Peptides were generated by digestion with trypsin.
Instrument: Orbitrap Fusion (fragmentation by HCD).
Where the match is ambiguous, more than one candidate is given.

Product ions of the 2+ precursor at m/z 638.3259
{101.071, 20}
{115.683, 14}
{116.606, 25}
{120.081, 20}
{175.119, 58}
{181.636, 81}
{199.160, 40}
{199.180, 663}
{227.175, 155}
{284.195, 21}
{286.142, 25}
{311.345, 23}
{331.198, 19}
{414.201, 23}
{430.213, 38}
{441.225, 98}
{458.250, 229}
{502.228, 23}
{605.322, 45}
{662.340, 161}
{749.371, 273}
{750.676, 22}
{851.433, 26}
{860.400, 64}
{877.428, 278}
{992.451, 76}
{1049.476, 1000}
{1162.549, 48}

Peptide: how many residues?
Length: 11 residues.

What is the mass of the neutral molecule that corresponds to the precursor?
Multiplying (m/z − 1.00728) by 2 gives a neutral mass of 1274.637 Da.

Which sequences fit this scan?
LIGDQSGFPWR
Probability: 99%
Next best: none

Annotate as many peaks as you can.
m/z 101.07: immonium Q
m/z 120.08: immonium F
m/z 175.12: y1
m/z 199.18: a2
m/z 227.18: b2
m/z 284.20: b3
m/z 286.14: int. IGD
m/z 430.21: y7-H2O++
m/z 441.23: y3-NH3
m/z 458.25: y3
m/z 605.32: y4
m/z 662.34: y5
m/z 749.37: y6
m/z 860.40: y7-NH3
m/z 877.43: y7
m/z 992.45: y8
m/z 1049.48: y9
m/z 1162.55: y10